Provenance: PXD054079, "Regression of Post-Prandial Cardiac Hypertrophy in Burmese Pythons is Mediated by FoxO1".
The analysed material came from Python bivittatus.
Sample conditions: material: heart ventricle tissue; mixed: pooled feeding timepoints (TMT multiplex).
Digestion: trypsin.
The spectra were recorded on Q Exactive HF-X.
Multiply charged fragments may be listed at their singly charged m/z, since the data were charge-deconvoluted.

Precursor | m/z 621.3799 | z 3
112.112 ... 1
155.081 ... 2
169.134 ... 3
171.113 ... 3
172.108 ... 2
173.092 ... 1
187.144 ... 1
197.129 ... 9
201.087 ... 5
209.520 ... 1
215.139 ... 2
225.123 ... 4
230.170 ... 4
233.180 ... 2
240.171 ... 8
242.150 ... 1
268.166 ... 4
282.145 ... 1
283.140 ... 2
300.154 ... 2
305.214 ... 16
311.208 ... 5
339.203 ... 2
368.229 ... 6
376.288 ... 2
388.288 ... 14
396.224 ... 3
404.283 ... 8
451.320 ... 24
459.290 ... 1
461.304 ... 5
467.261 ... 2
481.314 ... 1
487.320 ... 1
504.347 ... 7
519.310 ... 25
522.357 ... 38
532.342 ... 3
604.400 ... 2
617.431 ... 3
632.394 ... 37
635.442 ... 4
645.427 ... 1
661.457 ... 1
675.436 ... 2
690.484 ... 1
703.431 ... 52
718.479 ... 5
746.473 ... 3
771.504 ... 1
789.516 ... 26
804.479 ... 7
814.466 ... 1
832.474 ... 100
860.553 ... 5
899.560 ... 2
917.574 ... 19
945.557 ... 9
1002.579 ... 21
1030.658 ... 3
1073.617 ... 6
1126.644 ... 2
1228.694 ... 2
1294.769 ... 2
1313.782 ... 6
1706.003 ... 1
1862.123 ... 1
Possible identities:
#1 (+304.21)-VDLAEIGAAT(-18.01)LAK(+304.21), probable
Mods: a TMTpro tag on the N-terminus, dehydration on T10 and a TMTpro tag on K13; Molecular formula: C72[13C]14H146N16[15N]4O24; Backbone bonds with an ion: 12 of 12; Taxon: Python bivittatus; Observed mass: 1861.118 Da; Order not shown by the fragments: none
Fragment annotation: 451.320 y1, 522.357 y2, 635.442 y3, 718.479 y4, 789.516 y5, 860.553 y6, 917.574 y7, 459.290 y7(2+), 1030.658 y8, 404.283 b1, 519.310 b2, 632.394 b3, 703.431 b4, 832.474 b5, 945.557 b6, 1002.579 b7, 1073.617 b8, 504.347 y2-H2O, 617.431 y3-H2O, 771.504 y5-H2O, 899.560 y7-H2O, 814.466 b5-H2O, 1126.644 b9-H2O, 376.288 a1, 604.400 a3, 675.436 a4, 804.479 a5, 1862.123 p, 155.081 int. AT(-18.01), 169.134 int. T(-18.01)L-CO, 171.113 int. IG, 173.092 int. AE-CO, 197.129 int. T(-18.01)L, 201.087 int. AE, 242.150 int. IGA, 268.166 int. AT(-18.01)L, 283.140 int. GAAT(-18.01), 300.154 int. DLA, 339.203 int. AAT(-18.01)L, 305.214 intact tag